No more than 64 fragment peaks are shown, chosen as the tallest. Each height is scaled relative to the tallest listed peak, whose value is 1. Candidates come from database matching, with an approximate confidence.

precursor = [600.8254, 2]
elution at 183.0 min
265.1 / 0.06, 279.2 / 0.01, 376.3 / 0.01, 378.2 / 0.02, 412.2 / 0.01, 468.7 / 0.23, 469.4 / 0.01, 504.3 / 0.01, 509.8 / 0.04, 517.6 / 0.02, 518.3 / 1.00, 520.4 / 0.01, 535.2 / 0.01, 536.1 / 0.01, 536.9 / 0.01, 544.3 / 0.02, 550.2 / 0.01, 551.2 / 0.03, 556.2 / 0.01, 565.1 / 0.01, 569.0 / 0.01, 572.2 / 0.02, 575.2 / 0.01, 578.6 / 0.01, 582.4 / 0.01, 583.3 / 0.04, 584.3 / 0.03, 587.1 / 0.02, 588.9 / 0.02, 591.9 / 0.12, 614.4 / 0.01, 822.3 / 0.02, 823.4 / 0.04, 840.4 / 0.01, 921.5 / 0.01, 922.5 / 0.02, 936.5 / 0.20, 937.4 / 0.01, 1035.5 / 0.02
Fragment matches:
mz,ion
265.1,y2
551.2,b3
823.4,b6
936.5,b7
591.9,parent-H2O++
937.4,b7 isotope
First choice: (tmt)-TGYSANIVF
Estimated confidence: confident
Explained intensity: 21%
Backbone bonds with an ion: 3 of 8
Source protein: Oxysterol-binding protein (Osbpl9, A0A8I6ANM6)
Precursor neutral mass: 1199.636 Da

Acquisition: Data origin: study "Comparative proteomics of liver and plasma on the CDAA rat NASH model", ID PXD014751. Source species: Rattus norvegicus. The proteins underwent trypsin digestion. For these measurements the instrument was Orbitrap Fusion Lumos and fragmentation was done by CID. The fragment scans are low resolution (about ±0.5 m/z).